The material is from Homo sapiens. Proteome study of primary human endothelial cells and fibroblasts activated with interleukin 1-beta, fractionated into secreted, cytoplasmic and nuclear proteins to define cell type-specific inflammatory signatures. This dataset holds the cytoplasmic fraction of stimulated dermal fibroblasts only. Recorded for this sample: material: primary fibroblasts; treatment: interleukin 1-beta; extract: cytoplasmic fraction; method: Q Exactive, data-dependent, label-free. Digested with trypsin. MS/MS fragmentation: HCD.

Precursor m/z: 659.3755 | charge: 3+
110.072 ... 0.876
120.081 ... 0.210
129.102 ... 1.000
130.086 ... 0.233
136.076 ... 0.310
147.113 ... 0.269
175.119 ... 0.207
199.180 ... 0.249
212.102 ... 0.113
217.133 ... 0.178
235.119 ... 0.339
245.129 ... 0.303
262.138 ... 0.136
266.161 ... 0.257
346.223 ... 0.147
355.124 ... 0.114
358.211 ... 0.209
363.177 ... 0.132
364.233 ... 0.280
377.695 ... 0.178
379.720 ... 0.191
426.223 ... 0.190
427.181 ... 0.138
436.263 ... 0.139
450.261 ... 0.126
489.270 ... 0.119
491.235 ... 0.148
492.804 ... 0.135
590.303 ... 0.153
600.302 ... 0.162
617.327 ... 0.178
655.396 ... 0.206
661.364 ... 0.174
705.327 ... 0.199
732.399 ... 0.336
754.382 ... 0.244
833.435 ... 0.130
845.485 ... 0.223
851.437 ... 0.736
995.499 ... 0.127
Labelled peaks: 147.11 [y1], 262.14 [y2], 489.27 [y4], 617.33 [y5], 754.38 [y6], 377.70 [y6^2+], 851.44 [y7], 426.22 [y7^2+], 661.36 [y11^2+], 364.23 [b3], 655.40 [b5], 450.26 [b7^2+], 129.10 [y1-H2O], 130.09 [y1-NH3], 600.30 [y5-NH3], 833.44 [y7-H2O], 346.22 [b3-H2O], 199.18 [a2], 217.13 [int(PF-CO)], 235.12 [int(PH)], 245.13 [int(PF)], 266.16 [int(HK)], 358.21 [int(PFI)], 363.18 [int(PHQ)], 491.24 [int(PHQQ)], 590.30 [int(PHQQV)], 705.33 [int(PHQQVD)], 110.07 [Imm-H], 120.08 [Imm-F], 136.08 [Imm-Y]
Possible sequences:
1) LLHKYPFILPHQQVDK (confidence 99%)
Modified residues: none; Elemental formula: C95H146N24O22; Monoisotopic mass: 1975.1044 Da; Intensity explained: 82%; Backbone bonds with an ion: 9 of 15